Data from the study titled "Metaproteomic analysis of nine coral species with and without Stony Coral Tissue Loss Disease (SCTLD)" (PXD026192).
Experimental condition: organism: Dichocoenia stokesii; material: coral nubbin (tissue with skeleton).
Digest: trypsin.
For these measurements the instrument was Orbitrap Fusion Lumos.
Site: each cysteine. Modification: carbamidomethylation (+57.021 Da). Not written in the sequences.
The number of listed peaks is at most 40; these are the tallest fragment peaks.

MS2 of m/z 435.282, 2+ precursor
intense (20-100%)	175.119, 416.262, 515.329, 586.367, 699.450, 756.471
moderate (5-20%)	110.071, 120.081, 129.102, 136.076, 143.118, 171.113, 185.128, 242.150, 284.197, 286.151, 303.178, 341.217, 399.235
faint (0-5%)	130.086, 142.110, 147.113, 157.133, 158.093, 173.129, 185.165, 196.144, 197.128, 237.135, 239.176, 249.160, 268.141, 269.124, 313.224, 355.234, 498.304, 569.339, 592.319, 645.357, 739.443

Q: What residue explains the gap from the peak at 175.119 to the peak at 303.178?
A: The distance between the peaks is 128.059, which fits the residue mass of glutamine (Q), 128.059.

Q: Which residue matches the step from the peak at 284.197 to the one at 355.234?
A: Peak-to-peak difference 71.037; matches alanine (A), residue mass 71.037.

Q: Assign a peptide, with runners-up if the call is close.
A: IGIAVIQR [99%]

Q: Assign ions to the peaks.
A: y7 (756.471) | y5 (586.367) | y4 (515.329) | y3 (416.262) | y1 (175.119) | y6 (699.450) | b2 (171.113) | internal-IQ (242.150) | a2 (143.118) | b3 (284.197) | y2-NH3 (286.151) | y3-NH3 (399.235) | internal-VIQ (341.217) | y2 (303.178) | internal-IA (185.128) | internal-IA-CO (157.133) | y7-NH3 (739.443) | b4 (355.234) | y1-NH3 (158.093) | y4-NH3 (498.304) | y5-NH3 (569.339)

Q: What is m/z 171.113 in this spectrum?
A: m/z 171.113 = b2; the first 2 residues (IG), charge 1+.

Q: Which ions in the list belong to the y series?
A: y1, y2, y3, y4, y5, y6 and y7.

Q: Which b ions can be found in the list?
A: b2, b3 and b4.